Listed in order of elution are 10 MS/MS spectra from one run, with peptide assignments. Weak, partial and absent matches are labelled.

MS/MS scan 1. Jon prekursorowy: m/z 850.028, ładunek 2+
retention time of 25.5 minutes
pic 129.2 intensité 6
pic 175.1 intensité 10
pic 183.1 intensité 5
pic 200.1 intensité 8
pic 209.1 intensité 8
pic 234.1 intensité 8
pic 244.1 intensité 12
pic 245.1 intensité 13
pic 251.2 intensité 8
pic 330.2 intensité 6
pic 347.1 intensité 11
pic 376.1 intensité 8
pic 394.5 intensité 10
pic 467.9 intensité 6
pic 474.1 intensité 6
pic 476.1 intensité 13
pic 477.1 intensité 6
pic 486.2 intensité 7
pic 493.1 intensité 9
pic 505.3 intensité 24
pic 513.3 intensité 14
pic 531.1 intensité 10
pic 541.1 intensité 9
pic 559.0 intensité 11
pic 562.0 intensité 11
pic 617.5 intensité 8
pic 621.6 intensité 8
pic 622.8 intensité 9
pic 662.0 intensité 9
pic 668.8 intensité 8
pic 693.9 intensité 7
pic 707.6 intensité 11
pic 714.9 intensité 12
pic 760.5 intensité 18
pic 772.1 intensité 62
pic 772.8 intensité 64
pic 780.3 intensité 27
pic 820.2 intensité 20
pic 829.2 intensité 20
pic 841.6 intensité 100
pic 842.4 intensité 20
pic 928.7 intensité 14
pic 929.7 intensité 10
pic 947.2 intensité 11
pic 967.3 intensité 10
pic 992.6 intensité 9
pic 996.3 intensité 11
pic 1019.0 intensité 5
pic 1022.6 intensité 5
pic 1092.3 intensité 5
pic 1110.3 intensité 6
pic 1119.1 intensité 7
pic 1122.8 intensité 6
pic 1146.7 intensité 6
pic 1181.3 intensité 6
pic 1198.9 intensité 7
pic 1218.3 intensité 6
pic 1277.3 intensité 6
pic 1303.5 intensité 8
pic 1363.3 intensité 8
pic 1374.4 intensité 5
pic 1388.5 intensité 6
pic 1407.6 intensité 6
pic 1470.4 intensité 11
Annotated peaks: no ion series assigned
Proposed peptide: unknown

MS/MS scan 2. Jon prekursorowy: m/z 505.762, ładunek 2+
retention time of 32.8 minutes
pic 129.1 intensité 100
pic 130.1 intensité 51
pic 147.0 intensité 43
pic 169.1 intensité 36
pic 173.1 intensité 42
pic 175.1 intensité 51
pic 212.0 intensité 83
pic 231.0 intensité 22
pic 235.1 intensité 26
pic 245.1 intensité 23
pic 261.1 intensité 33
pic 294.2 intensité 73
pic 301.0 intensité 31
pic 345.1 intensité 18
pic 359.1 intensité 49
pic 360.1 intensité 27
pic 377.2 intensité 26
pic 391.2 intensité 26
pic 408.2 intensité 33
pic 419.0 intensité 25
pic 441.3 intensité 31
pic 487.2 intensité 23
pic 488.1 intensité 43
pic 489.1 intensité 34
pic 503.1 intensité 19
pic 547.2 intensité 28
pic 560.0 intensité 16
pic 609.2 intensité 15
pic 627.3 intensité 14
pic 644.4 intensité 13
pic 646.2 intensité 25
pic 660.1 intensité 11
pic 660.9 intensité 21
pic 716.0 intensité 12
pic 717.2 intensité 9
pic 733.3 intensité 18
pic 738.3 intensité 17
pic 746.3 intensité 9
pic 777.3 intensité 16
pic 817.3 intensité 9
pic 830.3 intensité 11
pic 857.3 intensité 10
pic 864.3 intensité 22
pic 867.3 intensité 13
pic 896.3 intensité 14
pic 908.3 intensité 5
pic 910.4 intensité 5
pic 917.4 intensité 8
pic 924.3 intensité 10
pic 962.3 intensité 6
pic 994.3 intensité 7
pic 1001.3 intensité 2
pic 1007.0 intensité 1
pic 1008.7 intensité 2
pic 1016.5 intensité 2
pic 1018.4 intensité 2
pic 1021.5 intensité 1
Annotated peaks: no ion series assigned
Proposed peptide: none found

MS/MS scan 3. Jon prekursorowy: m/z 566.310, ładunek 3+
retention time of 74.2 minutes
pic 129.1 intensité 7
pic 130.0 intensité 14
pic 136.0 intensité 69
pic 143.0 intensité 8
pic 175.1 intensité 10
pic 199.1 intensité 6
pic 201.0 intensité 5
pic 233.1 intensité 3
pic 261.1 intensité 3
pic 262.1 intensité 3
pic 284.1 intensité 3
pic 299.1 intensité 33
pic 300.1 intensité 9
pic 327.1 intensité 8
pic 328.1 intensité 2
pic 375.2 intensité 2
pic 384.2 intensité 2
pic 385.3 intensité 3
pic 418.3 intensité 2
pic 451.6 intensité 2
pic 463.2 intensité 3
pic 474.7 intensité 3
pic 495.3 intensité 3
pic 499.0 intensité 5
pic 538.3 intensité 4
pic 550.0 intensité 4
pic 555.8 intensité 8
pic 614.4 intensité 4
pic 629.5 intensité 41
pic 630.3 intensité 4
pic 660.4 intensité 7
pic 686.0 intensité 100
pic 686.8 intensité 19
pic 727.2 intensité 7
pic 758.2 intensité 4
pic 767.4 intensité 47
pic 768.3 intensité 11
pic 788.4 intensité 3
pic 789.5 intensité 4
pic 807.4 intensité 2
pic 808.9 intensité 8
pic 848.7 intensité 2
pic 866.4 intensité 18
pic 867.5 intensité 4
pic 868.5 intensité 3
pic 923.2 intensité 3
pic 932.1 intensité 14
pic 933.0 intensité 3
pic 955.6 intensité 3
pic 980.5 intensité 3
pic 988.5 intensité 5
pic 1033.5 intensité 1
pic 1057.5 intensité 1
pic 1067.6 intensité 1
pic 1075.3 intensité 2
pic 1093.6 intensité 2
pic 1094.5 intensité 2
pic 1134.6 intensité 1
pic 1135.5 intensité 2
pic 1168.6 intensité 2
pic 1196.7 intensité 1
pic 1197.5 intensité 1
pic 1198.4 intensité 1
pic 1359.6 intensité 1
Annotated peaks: y_1 +R 175.1, y_3 +NE 418.3, y_5 +PV 614.4, y_6 +L 727.2, y_8++ +IR 499.0, y_9++ +N 555.8, y_10++ +F 629.5, y_11++ +L 686.0, y_12++ +Y 767.4, b_2 +YY 327.1, y_7-NH3 866.4, y_9-NH3 1093.6, a_2 299.1, Imm-Y 136.0, y_7-NH3 isotope 867.5
Proposed peptide: YYLFNIRLPVNER, near certain
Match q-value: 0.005

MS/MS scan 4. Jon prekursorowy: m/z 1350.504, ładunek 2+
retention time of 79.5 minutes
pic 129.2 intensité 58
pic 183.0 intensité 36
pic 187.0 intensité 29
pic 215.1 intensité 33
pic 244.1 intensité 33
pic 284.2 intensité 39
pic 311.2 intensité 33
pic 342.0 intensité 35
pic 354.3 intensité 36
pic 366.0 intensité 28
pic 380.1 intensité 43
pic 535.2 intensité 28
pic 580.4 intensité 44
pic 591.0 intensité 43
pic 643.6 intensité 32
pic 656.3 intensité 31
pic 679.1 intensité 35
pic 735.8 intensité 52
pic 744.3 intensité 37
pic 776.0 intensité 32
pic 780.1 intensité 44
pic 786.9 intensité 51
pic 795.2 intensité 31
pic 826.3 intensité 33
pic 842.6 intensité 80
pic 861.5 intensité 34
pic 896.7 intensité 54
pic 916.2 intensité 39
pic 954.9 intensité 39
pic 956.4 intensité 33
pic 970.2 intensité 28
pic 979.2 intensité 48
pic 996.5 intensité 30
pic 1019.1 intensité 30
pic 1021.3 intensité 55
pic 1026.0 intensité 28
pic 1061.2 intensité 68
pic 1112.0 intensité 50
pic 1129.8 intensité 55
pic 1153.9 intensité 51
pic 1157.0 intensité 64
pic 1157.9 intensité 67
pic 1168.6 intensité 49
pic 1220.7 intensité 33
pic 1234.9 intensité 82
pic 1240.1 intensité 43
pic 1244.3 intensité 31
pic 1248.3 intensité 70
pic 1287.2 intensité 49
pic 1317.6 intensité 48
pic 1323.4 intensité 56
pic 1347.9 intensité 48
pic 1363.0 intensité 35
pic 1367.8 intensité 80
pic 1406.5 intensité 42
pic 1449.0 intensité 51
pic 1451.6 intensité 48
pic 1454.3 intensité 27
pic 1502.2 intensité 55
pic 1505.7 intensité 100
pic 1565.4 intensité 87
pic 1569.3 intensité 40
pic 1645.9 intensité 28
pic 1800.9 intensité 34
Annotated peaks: no ion series assigned
Proposed peptide: unknown

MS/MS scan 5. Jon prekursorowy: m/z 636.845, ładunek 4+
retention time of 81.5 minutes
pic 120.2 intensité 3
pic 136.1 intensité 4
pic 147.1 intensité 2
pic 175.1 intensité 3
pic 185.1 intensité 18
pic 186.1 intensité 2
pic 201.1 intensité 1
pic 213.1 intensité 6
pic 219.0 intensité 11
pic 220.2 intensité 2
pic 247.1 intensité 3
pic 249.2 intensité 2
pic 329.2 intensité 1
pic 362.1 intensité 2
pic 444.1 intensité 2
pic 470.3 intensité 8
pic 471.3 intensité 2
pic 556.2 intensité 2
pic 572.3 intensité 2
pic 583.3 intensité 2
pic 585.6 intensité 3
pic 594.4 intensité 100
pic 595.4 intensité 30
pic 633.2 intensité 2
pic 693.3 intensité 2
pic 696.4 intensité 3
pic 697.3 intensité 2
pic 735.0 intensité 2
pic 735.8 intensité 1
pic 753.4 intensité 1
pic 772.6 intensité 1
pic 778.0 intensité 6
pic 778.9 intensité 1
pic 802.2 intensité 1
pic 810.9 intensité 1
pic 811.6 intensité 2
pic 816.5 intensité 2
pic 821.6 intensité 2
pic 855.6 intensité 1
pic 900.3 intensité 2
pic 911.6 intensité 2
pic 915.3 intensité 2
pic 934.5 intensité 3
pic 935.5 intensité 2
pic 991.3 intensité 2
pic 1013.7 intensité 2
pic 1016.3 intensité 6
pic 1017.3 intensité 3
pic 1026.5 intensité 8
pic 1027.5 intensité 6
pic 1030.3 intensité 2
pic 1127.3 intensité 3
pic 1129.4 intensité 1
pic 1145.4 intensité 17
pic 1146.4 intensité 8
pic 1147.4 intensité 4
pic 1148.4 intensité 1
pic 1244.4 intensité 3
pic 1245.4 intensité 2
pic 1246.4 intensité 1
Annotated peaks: y_1 +R 175.1, y_8 934.5, y_10++ +PR 594.4, b_2 +LV 213.1, a_2 185.1, Imm-F 120.2, y_8 isotope 935.5
Proposed peptide: LVETGAVRDWDDPRLFTLTALR, near certain
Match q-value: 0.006

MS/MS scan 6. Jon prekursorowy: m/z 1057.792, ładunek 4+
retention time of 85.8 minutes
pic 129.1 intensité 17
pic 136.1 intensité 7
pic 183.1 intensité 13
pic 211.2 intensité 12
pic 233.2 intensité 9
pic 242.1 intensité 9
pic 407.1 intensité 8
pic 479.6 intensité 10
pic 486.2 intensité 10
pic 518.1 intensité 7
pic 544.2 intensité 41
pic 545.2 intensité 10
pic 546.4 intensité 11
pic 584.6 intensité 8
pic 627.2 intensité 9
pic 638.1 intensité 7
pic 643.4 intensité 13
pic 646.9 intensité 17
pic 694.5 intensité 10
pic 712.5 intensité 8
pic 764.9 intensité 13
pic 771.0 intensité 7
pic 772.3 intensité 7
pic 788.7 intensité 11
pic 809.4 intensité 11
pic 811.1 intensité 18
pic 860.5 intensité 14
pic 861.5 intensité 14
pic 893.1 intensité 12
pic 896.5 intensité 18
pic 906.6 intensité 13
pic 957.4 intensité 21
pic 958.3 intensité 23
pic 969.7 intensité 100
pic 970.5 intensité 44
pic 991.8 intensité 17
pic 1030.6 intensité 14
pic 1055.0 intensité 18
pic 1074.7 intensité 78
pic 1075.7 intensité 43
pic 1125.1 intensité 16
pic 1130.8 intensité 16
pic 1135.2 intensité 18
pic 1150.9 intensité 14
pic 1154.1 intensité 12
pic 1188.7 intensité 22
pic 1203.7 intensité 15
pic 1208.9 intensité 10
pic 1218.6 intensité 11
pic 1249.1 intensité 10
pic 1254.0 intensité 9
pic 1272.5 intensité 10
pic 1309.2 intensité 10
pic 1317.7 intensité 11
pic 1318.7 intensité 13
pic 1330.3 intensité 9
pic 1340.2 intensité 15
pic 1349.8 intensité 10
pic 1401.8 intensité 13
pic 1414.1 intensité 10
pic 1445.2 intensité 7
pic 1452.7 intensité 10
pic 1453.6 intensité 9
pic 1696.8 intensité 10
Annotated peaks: y_8 860.5, y_9 +P 957.4, y_14 1452.7, y_16 +PF 1696.8, y_19++ +PGS 969.7, y_19+++ 646.9, y_21++ +PI 1074.7, y_25+++ 861.5, b_5 643.4, b_6 +E 772.3, b_10 1218.6, b_11 +V 1317.7, y_1-H2O 129.1, a_2 233.2, Imm-Y 136.1, y_14 isotope 1453.6
Proposed peptide: FIPREEGPYEVEVTYDGVPIPGSPFPVEAVPSTNPSKVK, very likely
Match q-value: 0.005

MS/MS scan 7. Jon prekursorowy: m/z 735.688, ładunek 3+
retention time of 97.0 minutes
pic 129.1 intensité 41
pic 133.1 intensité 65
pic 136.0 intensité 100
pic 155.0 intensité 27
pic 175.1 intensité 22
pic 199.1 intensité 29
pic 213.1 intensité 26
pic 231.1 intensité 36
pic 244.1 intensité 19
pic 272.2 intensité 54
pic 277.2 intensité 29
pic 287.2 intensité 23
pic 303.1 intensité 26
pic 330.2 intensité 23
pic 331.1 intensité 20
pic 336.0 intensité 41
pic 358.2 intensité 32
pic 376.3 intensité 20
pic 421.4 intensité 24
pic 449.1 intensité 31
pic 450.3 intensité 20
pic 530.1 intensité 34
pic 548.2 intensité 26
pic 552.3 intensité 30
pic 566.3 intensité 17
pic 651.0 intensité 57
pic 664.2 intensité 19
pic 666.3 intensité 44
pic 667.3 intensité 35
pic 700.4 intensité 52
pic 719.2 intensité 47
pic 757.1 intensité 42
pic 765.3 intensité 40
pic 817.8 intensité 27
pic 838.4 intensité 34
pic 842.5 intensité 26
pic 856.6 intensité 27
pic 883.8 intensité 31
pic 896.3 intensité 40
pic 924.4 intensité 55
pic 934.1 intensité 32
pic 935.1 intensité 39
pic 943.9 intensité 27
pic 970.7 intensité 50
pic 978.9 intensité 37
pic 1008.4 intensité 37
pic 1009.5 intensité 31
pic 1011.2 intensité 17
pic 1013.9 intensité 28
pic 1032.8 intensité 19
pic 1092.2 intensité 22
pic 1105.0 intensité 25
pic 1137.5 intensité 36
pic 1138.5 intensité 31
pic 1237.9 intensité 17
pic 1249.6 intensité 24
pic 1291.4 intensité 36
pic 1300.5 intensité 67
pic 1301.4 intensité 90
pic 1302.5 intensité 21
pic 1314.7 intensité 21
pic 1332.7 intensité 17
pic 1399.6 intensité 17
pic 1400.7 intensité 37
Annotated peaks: y_2 +RK 303.1, y_5 +TFD 666.3, y_6 +V 765.3, y_8 +NE 1008.4, y_9 +E 1137.5, y_10 +Y 1300.5, y_10++ 651.0, y_11 +V 1399.6, y_11++ 700.4, y_12++ +L 757.1, y_13++ +Y 838.4, y_14++ +D 896.3, y_15++ +G 924.4, b_3 +[-17.0265]-QFV 358.2, b_5 +GD 530.1, y_1-H2O 129.1, y_4-NH3 548.2, a_2 231.1, a_3 330.2, Imm-Y 136.0, y_9 isotope 1138.5
Proposed peptide: [-17.0265]-QFVGDYLVYENEVTFDRK, near certain
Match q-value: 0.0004

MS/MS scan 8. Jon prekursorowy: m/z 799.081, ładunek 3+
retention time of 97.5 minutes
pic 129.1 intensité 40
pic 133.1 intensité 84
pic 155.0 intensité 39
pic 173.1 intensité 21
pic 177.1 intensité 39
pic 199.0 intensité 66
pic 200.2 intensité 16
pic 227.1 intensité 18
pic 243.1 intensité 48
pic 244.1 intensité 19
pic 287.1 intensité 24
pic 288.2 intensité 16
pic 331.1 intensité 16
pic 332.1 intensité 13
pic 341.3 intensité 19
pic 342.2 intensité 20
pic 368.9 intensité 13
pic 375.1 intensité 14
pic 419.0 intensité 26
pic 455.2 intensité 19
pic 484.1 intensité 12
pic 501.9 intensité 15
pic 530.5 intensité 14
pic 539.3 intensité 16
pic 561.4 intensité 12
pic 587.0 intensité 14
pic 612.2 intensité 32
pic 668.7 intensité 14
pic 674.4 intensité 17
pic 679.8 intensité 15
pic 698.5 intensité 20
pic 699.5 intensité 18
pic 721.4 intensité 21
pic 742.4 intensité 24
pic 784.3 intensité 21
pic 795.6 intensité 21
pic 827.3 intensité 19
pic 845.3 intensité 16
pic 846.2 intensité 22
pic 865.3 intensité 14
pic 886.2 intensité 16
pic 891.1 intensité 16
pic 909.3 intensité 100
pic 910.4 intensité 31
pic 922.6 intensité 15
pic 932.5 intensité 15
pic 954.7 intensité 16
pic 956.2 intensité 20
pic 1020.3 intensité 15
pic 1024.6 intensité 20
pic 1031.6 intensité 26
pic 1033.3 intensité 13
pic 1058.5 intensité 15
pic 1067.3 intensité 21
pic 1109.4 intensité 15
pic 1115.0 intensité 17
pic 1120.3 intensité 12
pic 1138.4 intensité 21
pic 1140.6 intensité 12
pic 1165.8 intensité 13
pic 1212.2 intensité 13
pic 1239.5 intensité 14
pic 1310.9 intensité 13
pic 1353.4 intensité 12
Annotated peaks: no ion series assigned
Proposed peptide: no reliable match

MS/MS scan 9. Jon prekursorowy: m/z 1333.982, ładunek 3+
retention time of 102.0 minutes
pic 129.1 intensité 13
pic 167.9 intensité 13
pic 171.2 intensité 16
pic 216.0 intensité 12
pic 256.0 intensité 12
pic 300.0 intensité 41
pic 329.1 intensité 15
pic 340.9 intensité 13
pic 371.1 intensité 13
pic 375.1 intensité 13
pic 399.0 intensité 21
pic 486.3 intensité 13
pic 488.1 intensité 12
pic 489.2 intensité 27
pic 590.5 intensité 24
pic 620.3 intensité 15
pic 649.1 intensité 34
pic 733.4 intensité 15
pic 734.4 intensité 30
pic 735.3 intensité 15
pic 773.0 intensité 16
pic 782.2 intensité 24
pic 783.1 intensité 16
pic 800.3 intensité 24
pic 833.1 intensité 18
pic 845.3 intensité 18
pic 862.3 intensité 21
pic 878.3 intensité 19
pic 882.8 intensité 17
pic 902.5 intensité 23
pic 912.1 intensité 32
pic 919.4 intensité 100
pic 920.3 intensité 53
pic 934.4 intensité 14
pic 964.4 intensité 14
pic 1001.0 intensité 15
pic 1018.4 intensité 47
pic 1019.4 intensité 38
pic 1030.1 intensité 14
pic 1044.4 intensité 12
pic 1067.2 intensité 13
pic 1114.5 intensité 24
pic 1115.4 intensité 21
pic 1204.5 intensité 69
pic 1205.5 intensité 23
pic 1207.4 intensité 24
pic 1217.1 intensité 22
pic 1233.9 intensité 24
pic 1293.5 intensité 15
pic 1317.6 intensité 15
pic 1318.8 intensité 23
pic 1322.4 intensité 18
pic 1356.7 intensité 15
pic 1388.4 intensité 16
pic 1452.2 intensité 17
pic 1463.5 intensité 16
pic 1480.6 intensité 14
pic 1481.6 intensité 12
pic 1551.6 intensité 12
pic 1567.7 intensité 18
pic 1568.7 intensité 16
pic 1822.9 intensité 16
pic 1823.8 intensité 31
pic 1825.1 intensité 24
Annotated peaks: no ion series assigned
Proposed peptide: not identified

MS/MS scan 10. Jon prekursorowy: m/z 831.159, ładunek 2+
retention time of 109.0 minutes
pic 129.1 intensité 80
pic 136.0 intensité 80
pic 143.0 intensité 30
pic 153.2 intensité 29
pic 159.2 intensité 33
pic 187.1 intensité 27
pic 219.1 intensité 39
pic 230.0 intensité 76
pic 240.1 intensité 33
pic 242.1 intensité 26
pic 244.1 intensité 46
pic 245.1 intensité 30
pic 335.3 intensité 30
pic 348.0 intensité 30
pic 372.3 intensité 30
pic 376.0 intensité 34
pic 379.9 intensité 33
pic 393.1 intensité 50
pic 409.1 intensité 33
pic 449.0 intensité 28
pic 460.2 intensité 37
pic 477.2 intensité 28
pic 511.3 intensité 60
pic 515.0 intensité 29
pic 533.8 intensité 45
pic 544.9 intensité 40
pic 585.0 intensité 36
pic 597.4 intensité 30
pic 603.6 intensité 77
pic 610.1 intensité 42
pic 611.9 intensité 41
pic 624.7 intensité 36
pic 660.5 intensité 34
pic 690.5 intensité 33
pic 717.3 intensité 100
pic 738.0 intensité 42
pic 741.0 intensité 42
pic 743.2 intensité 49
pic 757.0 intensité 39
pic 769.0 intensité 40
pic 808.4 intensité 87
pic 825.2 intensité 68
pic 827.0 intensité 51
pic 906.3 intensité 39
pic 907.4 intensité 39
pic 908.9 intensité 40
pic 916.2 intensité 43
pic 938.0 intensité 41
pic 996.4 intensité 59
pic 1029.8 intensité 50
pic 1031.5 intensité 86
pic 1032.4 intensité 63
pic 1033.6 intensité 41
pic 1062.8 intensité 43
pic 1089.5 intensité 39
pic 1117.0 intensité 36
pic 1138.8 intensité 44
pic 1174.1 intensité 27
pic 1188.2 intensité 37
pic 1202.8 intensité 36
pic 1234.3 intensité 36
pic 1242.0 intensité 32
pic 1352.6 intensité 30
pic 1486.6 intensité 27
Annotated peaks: no ion series assigned
Proposed peptide: unknown

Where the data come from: Source organism: Xenopus laevis. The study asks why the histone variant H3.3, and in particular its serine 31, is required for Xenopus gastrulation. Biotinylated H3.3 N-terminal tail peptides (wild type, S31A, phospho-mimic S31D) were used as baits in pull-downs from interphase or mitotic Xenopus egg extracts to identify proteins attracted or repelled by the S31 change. Sample details: material: egg extract; extract: biotinylated H3.3 N-terminal tail peptide pull-down, streptavidin beads. Enzymatic digestion was performed using trypsin. Fragmentation: HCD; instrument: Orbitrap Fusion. Fragment tolerance: 0.5 m/z.